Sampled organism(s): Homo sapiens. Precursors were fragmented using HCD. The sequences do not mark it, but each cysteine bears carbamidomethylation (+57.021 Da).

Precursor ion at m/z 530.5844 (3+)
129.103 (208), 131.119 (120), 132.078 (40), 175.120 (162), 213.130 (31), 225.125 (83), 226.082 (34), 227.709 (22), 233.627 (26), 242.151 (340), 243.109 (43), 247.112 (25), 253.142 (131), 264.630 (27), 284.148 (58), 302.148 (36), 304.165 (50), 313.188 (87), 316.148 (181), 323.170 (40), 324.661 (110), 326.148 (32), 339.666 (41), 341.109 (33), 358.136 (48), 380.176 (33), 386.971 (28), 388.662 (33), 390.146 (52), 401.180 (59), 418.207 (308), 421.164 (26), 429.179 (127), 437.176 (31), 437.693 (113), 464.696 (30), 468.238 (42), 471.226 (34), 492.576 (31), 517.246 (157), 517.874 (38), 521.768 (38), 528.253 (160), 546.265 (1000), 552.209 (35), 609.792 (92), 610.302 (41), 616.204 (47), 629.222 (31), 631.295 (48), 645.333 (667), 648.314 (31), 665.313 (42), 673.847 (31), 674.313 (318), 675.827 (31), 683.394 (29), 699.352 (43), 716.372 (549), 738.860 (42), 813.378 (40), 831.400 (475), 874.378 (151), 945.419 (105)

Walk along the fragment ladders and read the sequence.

Precursor m/z = 530.5844, charge = 3+, neutral mass = 1588.731 Da.

y-ion series, C-terminus onward, starting at 19.018 (water plus a proton):
y1 175.120: +156.102 = R
y2 304.165: +129.045 = E
y3 418.207: +114.042 = N
y4 546.265: +128.058 = Q
y5 645.333: +99.068 = V
y6 716.372: +71.039 = A
y7 831.400: +115.028 = D
Going from the last y ion to the whole peptide (MH+): 758.34 = an unread stretch

b series (read from the N-terminus; start 1.007, a proton):
b2 242.151: +241.144 = a gap that could be L/I + Q
b3 313.188: +71.037 = A
b5 517.246: +204.058 = a gap that could be G + M(+15.99)
b6 631.295: +114.049 = N
b8 874.378: +243.083 = a gap that could be D + Q, or E + N, or G + W
b9 945.419: +71.041 = A

The complement of y 831.400 lies 128.05 from b 631.295: Q

These steps get as far as <gap 241.144>A<gap 204.058>NQDAVQNER, leaving the gaps open.

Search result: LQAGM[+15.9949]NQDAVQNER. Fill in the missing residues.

241.144 = LQ (calculated 241.143)
204.058 = GM[+15.9949] (calculated 204.057)
Its calculated mass is 1588.726 Da, and the precursor gives 1588.731.

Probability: 99%
Matched peaks:
ion	m/z
y1	175.12
b2-NH3	225.13
b2	242.15
int. NQ	243.11
y4-H2O²⁺	264.63
y2	304.17
b3	313.19
y5²⁺	323.17
int. NQD	358.14
int. M[+15.9949]NQ	390.15
y3-NH3	401.18
y3	418.21
y8-H2O²⁺	471.23
b5	517.25
y4-H2O	528.25
y4	546.27
b6	631.30
y5	645.33
y6-NH3	699.35
y6	716.37
y7	831.40
b8	874.38
b9	945.42